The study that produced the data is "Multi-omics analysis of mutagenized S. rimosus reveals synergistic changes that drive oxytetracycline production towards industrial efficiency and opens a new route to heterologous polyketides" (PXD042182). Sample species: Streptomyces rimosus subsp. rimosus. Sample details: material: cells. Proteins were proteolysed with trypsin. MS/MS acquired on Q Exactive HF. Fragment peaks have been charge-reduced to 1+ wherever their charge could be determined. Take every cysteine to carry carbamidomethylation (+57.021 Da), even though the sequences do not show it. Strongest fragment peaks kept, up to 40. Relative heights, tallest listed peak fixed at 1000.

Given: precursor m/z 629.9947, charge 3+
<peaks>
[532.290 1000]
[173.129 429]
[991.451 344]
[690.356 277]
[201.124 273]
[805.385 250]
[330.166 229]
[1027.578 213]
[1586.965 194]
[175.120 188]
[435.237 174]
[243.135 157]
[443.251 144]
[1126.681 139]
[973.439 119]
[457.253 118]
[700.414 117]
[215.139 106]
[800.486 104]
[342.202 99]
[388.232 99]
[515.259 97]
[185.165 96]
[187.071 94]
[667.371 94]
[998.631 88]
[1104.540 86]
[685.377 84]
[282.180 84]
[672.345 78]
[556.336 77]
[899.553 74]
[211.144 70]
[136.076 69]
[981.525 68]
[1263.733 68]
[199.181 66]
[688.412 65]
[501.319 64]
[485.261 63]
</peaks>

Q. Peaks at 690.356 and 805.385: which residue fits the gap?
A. A difference of 115.029 is observed; it matches aspartate (D), residue mass 115.027.

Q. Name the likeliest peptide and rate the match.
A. TVEIIEVLGEDGTPPYR (confidence 99%)

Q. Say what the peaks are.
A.
imm Y	136.08
a(2)	173.13
y(1)	175.12
int. GE	187.07
b(2)	201.12
int. EI-CO	215.14
int. EI	243.14
b(3)	330.17
int. VEI	342.20
y(3)	435.24
b(4)	443.25
int. EIIE	485.26
y(4)-NH3	515.26
y(4)	532.29
b(5)	556.34
b(6)-H2O	667.37
y(6)-H2O	672.35
b(6)	685.38
y(6)	690.36
y(7)	805.39
y(9)-H2O	973.44
y(9)	991.45
y(10)	1104.54

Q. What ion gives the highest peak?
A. m/z 532.290 is due to y(4), that is, the last 4 residues (PPYR), charge 1+.